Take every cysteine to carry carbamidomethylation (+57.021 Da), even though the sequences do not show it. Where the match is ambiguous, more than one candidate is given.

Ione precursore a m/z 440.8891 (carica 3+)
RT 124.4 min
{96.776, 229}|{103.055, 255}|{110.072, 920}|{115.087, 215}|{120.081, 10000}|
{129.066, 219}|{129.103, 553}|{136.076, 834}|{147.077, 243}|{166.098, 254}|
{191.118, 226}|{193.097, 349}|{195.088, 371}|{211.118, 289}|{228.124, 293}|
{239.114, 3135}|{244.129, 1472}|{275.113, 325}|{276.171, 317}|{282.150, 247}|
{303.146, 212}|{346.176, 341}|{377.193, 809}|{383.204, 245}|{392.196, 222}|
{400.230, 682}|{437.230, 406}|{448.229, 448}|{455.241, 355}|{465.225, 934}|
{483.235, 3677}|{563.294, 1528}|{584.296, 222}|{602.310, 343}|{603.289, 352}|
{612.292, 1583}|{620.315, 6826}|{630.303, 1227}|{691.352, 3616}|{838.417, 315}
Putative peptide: HTPFFAGYRPQ (confidence 99%)
Calculated mass: 1319.6411 Da; Mass error: +3.3 ppm; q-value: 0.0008; Observed mass: 1319.645 Da; Termini: one end was not made by the enzyme
Peak annotations:
* 120.081 = immonium F
* 620.315 = y5
* 483.235 = b4
* 691.352 = y6
* 239.114 = b2
* 612.292 = b5-H2O
* 563.294 = y4
* 244.129 = y2
* 630.303 = b5
* 465.225 = b4-H2O
* 110.072 = immonium H
* 136.076 = immonium Y
* 377.193 = internal-GYR
* 400.230 = y3
* 448.229 = internal-AGYR
* 455.241 = a4
* 603.289 = y5-NH3
* 602.310 = a5
* 346.176 = y6^2
* 838.417 = y7
* 211.118 = a2
* 282.150 = y4^2
* 383.204 = y3-NH3
* 147.077 = y1
* 392.196 = internal-PFF
* 129.066 = y1-H2O

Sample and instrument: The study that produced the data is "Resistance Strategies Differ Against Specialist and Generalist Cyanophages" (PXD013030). Conditions of this sample: organism: Synechococcus; treatment: cyanophage infection. The proteins were cleaved with trypsin. Fragmentation: HCD; instrument: Q Exactive.